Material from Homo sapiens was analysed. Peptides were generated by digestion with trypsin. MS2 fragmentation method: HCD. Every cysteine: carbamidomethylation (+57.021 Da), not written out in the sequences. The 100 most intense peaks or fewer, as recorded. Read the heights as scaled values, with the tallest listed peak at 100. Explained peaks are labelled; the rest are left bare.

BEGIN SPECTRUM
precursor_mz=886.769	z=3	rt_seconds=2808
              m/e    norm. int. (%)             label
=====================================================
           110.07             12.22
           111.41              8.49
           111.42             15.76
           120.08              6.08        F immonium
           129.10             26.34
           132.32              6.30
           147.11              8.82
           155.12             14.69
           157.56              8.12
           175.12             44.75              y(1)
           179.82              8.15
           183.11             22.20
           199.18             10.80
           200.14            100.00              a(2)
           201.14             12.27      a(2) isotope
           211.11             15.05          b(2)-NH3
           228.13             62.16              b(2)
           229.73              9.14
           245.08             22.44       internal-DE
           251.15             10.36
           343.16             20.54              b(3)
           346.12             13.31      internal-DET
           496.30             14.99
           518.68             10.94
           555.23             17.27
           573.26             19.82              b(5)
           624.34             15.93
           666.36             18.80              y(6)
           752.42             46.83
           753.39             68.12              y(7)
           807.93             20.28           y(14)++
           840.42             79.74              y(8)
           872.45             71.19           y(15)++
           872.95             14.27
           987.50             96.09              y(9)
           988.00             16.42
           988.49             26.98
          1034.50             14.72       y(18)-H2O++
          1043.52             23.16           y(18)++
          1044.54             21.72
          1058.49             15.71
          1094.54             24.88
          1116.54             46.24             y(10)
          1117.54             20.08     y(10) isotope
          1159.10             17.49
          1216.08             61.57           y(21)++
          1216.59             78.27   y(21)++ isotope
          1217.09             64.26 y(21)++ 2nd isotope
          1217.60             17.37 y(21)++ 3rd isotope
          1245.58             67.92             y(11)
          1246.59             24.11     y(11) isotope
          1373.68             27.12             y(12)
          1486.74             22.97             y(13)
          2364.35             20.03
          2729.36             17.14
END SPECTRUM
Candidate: NLDETINDEKLKEEFSSFGSISR
Est. probability: 99%
Alternative assignments: none
Elemental formula: C114H180N30O43; Monoisotopic mass: 2657.2821 Da; Matched intensity: 72%; From protein: Polyadenylate-binding protein 5 (PABPC5, Q96DU9); Position in protein: 308-330; Species: Homo sapiens; Observed mass: 2657.285 Da